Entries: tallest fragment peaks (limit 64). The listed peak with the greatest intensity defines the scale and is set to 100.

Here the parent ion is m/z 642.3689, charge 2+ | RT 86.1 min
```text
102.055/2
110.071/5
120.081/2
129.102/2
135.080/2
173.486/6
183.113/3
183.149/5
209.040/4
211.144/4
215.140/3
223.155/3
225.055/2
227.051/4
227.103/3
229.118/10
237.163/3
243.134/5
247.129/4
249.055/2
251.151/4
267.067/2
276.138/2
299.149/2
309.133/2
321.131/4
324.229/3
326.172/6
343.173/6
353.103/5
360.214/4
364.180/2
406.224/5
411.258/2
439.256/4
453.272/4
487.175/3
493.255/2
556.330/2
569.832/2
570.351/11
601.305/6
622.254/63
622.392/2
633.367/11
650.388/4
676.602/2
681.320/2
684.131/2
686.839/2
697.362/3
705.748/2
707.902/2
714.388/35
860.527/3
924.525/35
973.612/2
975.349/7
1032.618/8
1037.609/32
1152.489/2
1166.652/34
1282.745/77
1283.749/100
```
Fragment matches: {"924.525": "b8", "714.388": "b6", "1166.652": "b10", "1037.609": "b9", "570.351": "y5", "633.367": "prec-H2O^2+", "229.118": "y2-H2O", "326.172": "int PEV", "601.305": "b5", "406.224": "b7^2+", "650.388": "b6-CH4SO", "360.214": "y3", "439.256": "int PEVI", "453.272": "int PILE", "247.129": "y2", "324.229": "int IPI", "860.527": "b8-CH4SO", "697.362": "b6-NH3", "973.612": "b9-CH4SO", "102.055": "E immonium", "276.138": "b2"}
Matches:
#1 KM[+15.9949]PEVIPILEV [99%]
Precursor mass error: +2.0 ppm
Backbone bonds with an ion: 7 of 10
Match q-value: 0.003
Protein match: Synaptosomal-associated protein 47 (SNAP47, Q5SQN1)
Residues: 331-341
Measured neutral mass: 1282.723 Da
Stretches of unproven order: K1-M2, P3-V5

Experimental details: The biological source of the sample is Homo sapiens. Recorded for this sample: run type: fraction series; strain: SK-N-MC expressing HLA-A*02:01; material: cells; health: Ewing sarcoma; treatment: untreated; extract: HLA class I peptides (bb7.2 immunoprecipitation); fraction: 2. No protease was used to prepare these peptides. The measurements were made on Orbitrap Fusion.